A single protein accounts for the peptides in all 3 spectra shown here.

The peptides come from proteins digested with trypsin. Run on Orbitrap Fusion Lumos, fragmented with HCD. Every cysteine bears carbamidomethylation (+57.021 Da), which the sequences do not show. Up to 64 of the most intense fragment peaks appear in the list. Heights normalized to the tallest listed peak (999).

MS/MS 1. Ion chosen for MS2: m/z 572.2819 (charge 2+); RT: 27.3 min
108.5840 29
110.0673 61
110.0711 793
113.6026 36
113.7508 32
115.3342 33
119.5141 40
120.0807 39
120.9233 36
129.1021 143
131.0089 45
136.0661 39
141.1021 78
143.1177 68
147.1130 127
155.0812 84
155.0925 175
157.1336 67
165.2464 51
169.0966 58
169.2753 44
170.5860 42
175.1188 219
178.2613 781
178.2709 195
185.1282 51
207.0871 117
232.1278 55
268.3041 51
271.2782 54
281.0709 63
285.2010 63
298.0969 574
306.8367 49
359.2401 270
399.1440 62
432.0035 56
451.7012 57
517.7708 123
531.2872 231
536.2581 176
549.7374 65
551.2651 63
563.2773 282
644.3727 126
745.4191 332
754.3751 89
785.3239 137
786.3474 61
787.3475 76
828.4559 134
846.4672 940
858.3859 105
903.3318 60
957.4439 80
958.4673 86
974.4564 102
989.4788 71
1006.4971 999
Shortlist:
1. HCTTLGDALR (0.99)
Fragment ions: 175.1188: y1, 359.2401: y3, 531.2872: y5, 644.3727: y6, 745.4191: y7, 846.4672: y8, 1006.4971: y9, 298.0969: b2, 399.1440: b3, 785.3239: b7, 828.4559: y8-H2O, 989.4788: y9-NH3, 563.2773: precursor-H2O^2, 157.1336: int AL-CO, 185.1282: int AL, 110.0711: imm. H

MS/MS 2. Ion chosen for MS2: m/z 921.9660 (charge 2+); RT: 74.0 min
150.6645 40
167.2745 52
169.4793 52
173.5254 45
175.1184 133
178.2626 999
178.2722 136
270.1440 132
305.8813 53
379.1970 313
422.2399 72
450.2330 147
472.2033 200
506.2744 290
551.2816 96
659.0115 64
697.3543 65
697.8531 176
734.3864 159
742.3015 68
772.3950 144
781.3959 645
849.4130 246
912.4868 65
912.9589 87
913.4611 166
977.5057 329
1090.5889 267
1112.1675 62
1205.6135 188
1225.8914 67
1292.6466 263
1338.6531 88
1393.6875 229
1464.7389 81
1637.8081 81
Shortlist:
1. [Gln->pyro-Glu]-QGLPATSDIKDIDSLMR (0.99)
Fragment ions: 175.1184: y1, 506.2744: y4, 734.3864: y6, 849.4130: y7, 977.5057: y8, 1090.5889: y9, 1205.6135: y10, 1292.6466: y11, 1393.6875: y12, 697.3543: y12^2, 1464.7389: y13, 781.3959: y14^2, 379.1970: b4, 450.2330: b5, 551.2816: b6, 772.3950: y14-H2O^2, 422.2399: a5, 912.9589: precursor-H2O^2, 270.1440: int PAT, 472.2033: int PATSD, 913.4611: precursor-H2O^2 13C

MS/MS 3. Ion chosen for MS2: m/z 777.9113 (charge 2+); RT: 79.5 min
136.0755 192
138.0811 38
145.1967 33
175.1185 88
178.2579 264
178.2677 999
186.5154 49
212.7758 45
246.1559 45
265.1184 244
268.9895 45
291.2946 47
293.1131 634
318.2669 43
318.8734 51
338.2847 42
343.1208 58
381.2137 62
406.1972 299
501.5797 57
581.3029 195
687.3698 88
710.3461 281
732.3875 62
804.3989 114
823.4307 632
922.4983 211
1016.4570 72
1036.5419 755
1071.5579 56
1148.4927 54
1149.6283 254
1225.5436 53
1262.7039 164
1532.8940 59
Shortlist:
1. YELLNVLEFTSAR (0.99)
Fragment ions: 175.1185: y1, 246.1559: y2, 581.3029: y5, 710.3461: y6, 823.4307: y7, 922.4983: y8, 1036.5419: y9, 1149.6283: y10, 1262.7039: y11, 293.1131: b2, 406.1972: b3, 732.3875: b6, 687.3698: y12-H2O^2, 265.1184: a2, 136.0755: imm. Y

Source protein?
Phospholipid-transporting ATPase (ATP8A1, A0A2I3MPM1, Papio anubis).

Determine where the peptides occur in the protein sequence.
QGLPATSDIKDIDSLMR (288-304), YELLNVLEFTSAR (631-643), HCTTLGDALR (816-825).

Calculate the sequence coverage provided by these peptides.
Covered: 40 of 1254 residues = 3%.